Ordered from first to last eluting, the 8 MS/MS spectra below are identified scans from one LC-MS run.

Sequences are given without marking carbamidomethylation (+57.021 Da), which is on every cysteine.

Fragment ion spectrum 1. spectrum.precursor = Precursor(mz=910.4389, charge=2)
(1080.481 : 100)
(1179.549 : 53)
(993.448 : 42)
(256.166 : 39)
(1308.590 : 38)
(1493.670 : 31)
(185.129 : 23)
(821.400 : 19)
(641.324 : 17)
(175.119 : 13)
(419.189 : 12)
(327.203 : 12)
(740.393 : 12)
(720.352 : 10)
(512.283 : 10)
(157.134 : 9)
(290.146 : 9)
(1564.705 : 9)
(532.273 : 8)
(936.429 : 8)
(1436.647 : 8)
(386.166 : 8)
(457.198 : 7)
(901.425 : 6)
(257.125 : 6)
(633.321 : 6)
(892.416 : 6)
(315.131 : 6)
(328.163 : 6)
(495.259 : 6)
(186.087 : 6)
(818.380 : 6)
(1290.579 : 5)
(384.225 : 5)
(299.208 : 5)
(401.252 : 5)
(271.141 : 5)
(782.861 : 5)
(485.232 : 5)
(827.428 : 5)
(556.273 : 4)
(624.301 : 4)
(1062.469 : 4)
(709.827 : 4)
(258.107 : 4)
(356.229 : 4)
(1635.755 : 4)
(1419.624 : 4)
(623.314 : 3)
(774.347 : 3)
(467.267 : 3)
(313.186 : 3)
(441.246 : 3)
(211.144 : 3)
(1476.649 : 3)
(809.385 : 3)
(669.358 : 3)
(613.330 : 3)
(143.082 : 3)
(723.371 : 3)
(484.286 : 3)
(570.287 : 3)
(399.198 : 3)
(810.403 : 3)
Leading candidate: ALAAGQEVSGDTSTLEDR (confidence 0.99)
Modified residues: none
Backbone bonds with an ion: 16 of 17
Peak identities:
ion	m/z
internal-AA	143.082
a2+	157.134
y1+	175.119
b2+	185.129
internal-GQ	186.087
b3+	256.166
internal-AGQ	257.125
internal-QE	258.107
y2+	290.146
a4+	299.208
internal-LAAG	313.186
internal-GQE	315.131
b4+	327.203
internal-AAGQ	328.163
a5+	356.229
b5+	384.225
internal-AGQE	386.166
y3+	419.189
a6+	484.286
b6-NH3+	495.259
b6+	512.283
y4+	532.273
a7+	613.330
b7-H2O+	623.314
b7-NH3+	624.301
y5+	633.321
b7+	641.324
y13-H2O++	709.827
y6+	720.352
b8-NH3+	723.371
b8+	740.393
y15-NH3++	774.347
y15++	782.861
b9-NH3+	810.403
y16++	818.380
y7+	821.400
b9+	827.428
parent-H2O++	901.425
y8+	936.429
y9+	993.448
y10-H2O+	1062.469
y10+	1080.481
y11+	1179.549
y12-H2O+	1290.579
y12+	1308.590
y13-NH3+	1419.624
y13+	1436.647
y14-NH3+	1476.649
y14+	1493.670
y15+	1564.705
y16+	1635.755

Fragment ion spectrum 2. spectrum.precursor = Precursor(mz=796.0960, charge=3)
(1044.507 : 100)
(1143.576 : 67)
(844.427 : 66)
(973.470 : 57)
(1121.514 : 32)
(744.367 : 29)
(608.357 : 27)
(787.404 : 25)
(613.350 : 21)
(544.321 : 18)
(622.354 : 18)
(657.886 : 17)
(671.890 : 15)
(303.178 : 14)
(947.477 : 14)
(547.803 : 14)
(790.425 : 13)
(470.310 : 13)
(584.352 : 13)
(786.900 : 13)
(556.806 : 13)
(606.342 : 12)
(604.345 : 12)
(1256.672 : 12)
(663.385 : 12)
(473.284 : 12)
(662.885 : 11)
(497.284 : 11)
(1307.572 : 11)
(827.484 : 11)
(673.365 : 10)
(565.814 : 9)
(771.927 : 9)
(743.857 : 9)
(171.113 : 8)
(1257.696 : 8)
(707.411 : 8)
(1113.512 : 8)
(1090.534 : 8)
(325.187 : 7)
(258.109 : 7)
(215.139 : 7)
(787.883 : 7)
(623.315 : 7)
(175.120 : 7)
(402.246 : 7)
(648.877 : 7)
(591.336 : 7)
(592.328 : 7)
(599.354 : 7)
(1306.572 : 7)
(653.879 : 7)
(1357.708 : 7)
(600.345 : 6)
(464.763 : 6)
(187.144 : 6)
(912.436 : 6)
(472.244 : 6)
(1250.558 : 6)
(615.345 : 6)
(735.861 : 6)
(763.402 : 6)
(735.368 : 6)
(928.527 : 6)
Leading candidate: RVTINKDTTTIVAEGNEAAVGAR (confidence 0.99)
Modified residues: none
Backbone bonds with an ion: 16 of 22
Peak identities:
ion	m/z
internal-VA	171.113
y1+	175.120
internal-TI-CO	187.144
internal-TI	215.139
internal-AEG	258.109
y3+	303.178
y4+	402.246
b8++	464.763
b4+	470.310
y5+	473.284
y6+	544.321
b10-H2O++	556.806
b10++	565.814
b5+	584.352
b11-H2O++	613.350
b11++	622.354
b12-H2O++	662.885
b12-H2O++ M+1	663.385
b12++	671.890
y7+	673.365
b13++	707.411
b14++	771.927
y8+	787.404
parent-NH3+++	790.425
y9+	844.427
b8+	928.527
y10+	973.470
y11+	1044.507
y12+	1143.576
y13+	1256.672
y14+	1357.708

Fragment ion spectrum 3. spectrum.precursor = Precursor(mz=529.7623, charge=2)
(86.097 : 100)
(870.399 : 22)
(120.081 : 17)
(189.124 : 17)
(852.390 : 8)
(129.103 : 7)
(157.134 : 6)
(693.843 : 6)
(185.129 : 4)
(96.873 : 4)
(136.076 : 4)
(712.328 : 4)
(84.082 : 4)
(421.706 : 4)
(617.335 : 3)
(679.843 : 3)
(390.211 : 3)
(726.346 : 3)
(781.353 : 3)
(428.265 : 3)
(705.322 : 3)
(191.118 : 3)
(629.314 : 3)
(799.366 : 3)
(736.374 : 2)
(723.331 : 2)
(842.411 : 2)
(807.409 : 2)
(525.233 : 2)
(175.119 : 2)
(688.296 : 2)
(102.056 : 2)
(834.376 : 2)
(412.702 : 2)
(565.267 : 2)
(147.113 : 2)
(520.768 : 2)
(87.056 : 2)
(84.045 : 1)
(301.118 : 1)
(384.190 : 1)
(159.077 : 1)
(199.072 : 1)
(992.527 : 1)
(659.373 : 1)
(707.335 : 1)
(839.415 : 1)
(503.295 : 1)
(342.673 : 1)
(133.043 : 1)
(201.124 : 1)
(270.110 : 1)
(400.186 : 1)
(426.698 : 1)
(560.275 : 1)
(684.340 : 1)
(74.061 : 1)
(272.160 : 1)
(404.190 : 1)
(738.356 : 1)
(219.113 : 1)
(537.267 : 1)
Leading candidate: GSKEYFSAIG (confidence 0.90)
Modified residues: none
Backbone bonds with an ion: 4 of 9
Peak identities:
ion	m/z
immonium E-H2O	84.045
immonium K-NH3	84.082
immonium L/I	86.097
immonium E	102.056
immonium F	120.081
immonium Y	136.076
internal-AI-CO	157.134
internal-SA	159.077
internal-AI	185.129
y2+	189.124
internal-SAI	272.160
b4-H2O+	384.190
b7++	400.186
b8-H2O++	426.698
a5+	537.267
b5+	565.267
a6+	684.340
b6+	712.328
b7-H2O+	781.353
b7+	799.366
a8+	842.411
b8-H2O+	852.390
b8+	870.399

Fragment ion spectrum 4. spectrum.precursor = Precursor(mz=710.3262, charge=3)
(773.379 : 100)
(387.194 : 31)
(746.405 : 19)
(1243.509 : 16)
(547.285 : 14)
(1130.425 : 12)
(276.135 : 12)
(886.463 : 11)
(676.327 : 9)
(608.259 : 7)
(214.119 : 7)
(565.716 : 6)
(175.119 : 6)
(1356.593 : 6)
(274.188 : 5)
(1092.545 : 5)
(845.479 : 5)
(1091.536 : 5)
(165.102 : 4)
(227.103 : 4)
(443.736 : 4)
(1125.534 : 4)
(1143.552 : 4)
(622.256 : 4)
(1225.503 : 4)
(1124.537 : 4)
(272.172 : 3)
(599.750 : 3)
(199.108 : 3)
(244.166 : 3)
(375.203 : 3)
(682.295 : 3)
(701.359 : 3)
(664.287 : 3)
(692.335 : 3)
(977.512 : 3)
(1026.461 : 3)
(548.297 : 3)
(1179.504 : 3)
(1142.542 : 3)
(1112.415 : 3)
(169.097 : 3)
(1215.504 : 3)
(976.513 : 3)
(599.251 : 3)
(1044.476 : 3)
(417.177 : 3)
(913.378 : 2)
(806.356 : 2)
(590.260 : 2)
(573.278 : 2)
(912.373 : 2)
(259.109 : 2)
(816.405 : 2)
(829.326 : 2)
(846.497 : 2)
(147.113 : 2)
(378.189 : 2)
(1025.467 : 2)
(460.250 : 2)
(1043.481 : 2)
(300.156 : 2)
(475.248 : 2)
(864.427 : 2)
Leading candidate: EMHQGVM[Oxidation]EDGLLPESGEVR (confidence 0.99)
Modified residues: oxidation on M7
Backbone bonds with an ion: 9 of 18
Peak identities:
ion	m/z
y1+	175.119
internal-PE-CO	199.108
internal-PE	227.103
y2+	274.188
y7-H2O++	378.189
y7++	387.194
y8++	443.736
y4+	460.250
y5+	547.285
b10++	565.716
b11++	622.256
b6-H2O+	664.287
y6+	676.327
b6+	682.295
y7+	773.379
y8+	886.463
b10-H2O+	1112.415
b10+	1130.425
b11-CH4SO+	1179.504
b11-H2O+	1225.503
b11+	1243.509
b12+	1356.593

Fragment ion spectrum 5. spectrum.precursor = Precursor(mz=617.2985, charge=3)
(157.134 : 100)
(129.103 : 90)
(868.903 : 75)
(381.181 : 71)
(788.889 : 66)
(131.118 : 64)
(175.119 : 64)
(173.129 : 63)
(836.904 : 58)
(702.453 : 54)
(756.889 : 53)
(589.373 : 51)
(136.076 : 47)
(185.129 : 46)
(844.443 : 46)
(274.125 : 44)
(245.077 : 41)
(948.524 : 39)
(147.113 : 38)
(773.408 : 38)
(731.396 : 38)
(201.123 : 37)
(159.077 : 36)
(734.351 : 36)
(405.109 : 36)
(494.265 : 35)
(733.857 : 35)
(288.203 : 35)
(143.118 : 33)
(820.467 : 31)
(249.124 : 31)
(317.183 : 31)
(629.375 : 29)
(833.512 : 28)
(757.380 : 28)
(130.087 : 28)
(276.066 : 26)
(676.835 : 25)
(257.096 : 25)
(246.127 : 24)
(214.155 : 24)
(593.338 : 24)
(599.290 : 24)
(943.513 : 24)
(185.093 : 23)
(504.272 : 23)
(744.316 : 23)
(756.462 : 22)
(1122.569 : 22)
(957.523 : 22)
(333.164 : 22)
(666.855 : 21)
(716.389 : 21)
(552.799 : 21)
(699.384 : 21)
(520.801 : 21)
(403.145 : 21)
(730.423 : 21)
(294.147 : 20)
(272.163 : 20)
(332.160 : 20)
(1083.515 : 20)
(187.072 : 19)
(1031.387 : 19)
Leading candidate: ICDELDFHNIVISM[Oxidation]K (confidence 0.99)
Modified residues: oxidation on M14
Backbone bonds with an ion: 11 of 14
Peak identities:
ion	m/z
y1-H2O+	129.103
y1-NH3+	130.087
y1+	147.113
a2+	246.127
b2+	274.125
y2+	294.147
y3-CH4SO+	317.183
y3+	381.181
internal-CDE	405.109
y4+	494.265
y9-CH4SO++	520.801
y9++	552.799
y5+	593.338
y11++	666.855
y7-CH4SO+	756.462
y13-CH4SO++	756.889
y13++	788.889
y7+	820.467
y14-CH4SO++	836.904
y14++	868.903
y8+	957.523

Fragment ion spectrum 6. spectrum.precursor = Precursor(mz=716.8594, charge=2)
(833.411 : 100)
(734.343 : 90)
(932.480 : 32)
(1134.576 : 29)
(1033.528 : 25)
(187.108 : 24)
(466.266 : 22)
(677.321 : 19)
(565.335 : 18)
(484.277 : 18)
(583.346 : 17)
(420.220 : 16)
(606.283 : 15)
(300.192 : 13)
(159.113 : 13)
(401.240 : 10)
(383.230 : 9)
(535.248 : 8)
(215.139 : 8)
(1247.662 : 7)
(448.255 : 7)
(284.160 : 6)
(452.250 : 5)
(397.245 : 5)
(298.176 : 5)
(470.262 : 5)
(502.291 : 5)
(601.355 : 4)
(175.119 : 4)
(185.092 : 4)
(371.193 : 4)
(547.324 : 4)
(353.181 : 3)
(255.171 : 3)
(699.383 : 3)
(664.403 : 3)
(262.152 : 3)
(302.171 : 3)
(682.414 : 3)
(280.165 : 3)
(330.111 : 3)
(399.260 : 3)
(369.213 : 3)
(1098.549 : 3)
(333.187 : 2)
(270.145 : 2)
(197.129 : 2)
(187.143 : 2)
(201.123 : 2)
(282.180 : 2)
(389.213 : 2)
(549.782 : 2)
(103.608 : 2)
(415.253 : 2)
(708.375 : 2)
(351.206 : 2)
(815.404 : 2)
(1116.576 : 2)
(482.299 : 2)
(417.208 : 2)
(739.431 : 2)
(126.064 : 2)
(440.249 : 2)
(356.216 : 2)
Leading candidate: [Gln->pyro-Glu]-QAM[Oxidation]LEILSTNTGR (confidence 0.90)
Modified residues: cyclisation to pyroglutamate on the N-terminus and oxidation on M3
Backbone bonds with an ion: 3 of 12
Peak identities:
ion	m/z
y1+	175.119
b3+	330.111
y3+	333.187
Another precursor seems to contribute: SVITTVVGAADSASR, 2+, precursor 717.38. Ions: b2+ 187.108, y2+ 262.152, b3+ 300.192, b4+ 401.240, y4+ 420.220, y5+ 535.248, b6+ 601.355, y6+ 606.283, y7+ 677.321, y8+ 734.343, y9+ 833.411, y10+ 932.480, y11+ 1033.528, y12+ 1134.576, y13+ 1247.662

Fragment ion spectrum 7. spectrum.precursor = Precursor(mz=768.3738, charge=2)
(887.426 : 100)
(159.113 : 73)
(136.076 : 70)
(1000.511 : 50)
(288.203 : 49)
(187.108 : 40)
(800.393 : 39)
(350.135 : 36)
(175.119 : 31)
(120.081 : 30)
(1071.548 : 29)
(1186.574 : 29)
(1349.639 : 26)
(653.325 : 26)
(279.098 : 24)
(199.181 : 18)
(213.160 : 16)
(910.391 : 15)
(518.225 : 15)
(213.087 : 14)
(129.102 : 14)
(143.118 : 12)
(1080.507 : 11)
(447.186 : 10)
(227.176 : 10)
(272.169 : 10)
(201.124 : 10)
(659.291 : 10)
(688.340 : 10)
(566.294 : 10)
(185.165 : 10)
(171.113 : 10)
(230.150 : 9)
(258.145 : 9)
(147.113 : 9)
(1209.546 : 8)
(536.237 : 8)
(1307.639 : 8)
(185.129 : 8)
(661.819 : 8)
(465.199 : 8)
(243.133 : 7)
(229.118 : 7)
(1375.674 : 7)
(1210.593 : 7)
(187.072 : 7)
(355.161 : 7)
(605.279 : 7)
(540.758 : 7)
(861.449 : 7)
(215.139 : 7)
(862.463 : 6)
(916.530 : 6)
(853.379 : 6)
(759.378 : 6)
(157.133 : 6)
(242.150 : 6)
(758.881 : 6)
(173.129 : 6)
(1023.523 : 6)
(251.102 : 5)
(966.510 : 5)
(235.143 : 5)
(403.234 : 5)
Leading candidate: SVYDALSFSYDLR (confidence 0.99)
Modified residues: none
Backbone bonds with an ion: 11 of 12
Peak identities:
ion	m/z
immonium F	120.081
immonium Y	136.076
internal-AL-CO	157.133
a2+	159.113
internal-LS-CO	173.129
y1+	175.119
internal-AL	185.129
internal-DA	187.072
b2+	187.108
internal-LS	201.124
internal-DL	229.118
internal-SY	251.102
internal-YD	279.098
y2+	288.203
internal-YDA	350.135
y3+	403.234
b4-H2O+	447.186
b4+	465.199
b5-H2O+	518.225
b5+	536.237
y4+	566.294
y5+	653.325
y6+	800.393
y7+	887.426
y8+	1000.511
y9+	1071.548
y10+	1186.574
y11+	1349.639

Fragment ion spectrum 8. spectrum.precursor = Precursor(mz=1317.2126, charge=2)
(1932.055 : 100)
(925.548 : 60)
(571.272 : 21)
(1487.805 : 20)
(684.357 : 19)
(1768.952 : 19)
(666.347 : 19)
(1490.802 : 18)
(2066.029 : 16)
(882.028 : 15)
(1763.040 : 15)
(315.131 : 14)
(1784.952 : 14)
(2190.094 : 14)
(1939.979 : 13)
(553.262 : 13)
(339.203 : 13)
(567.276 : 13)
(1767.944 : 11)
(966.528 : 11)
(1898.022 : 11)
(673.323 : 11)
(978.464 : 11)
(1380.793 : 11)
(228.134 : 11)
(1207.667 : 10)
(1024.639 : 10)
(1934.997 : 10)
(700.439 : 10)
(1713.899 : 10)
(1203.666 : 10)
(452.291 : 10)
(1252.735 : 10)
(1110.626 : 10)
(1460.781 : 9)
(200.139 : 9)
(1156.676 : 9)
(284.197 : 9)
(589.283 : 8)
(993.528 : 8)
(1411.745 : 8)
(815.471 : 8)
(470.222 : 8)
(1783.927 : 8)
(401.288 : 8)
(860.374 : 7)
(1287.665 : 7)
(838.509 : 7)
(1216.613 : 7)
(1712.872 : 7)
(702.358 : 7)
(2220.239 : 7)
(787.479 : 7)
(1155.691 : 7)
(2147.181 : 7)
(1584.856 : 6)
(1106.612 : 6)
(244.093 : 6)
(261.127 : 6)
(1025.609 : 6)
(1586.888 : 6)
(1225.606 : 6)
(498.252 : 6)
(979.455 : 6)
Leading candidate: TAESVTIPFTVGGGISTVEGITDLLR (confidence 0.90)
Modified residues: none
Backbone bonds with an ion: 7 of 25
Peak identities:
ion	m/z
internal-GGI	228.134
y3+	401.288
b5-H2O+	470.222
b6-H2O+	571.272
b6+	589.283
b7-H2O+	684.357
b7+	702.358
y7+	787.479
y19++	966.528
y11+	1203.666
y15+	1487.805
y16+	1586.888
y19+	1932.055

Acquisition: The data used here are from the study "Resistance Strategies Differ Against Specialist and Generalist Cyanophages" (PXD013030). Experimental condition: organism: Synechococcus; treatment: cyanophage infection. The digesting enzyme was trypsin. Mass spectrometer: Q Exactive. Fragmentation method: HCD.